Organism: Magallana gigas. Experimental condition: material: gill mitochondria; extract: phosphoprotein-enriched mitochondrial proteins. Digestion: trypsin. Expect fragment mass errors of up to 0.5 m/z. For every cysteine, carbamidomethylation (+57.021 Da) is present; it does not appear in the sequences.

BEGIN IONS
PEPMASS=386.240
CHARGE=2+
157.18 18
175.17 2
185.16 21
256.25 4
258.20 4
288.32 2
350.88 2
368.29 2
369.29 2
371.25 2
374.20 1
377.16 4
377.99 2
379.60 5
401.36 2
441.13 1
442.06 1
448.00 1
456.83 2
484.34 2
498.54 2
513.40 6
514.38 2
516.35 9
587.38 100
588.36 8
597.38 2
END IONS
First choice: AIADIIR
Certainty: 99%
Chemical formula: C34H62N10O10
Matched intensity: 83%
Observed mass: 770.465 Da
Residues the ladder does not order: none
Fragment assignments: a2 or y1-H2O at 157.18, y1 at 175.17, b2 at 185.16, b3 at 256.25, y6^2+ at 350.88, b4 at 371.25, y3 at 401.36, b5 at 484.34, y4 at 516.35, y5 at 587.38, y5 isotope at 588.36, b6 at 597.38